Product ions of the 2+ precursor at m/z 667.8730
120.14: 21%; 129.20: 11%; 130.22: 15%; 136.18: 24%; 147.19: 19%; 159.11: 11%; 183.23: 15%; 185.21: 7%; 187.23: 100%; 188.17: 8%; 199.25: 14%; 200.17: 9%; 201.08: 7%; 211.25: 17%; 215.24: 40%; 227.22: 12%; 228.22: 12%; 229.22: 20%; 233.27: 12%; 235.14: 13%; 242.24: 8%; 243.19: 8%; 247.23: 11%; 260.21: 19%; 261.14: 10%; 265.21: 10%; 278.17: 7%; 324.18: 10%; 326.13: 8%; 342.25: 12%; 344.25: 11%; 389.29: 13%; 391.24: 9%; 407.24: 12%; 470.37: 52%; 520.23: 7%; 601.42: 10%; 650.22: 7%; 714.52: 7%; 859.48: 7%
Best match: TLEYNLMPIIK
How sure: 0.99
Alternative assignments: none close
PTMs: none; Calculated mass: 1333.7316 Da; Matched intensity: 52%; Residues the ladder does not order: T1-L2, Y4-N5, P8-I9
Peak identities:
129.20	y1-H2O
130.22	y1-NH3
136.18	imm. Y
147.19	y1
187.23	a2
215.24	b2
242.24	y2-H2O
260.21	y2
326.13	b3-H2O
344.25	b3
470.37	y4
601.42	y5
714.52	y6

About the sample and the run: The sample derives from Apis mellifera. Digestion was done with trypsin. Which instrument and fragmentation? Orbitrap Exploris 240 and HCD. Fragment m/z values are accurate only to about 0.5.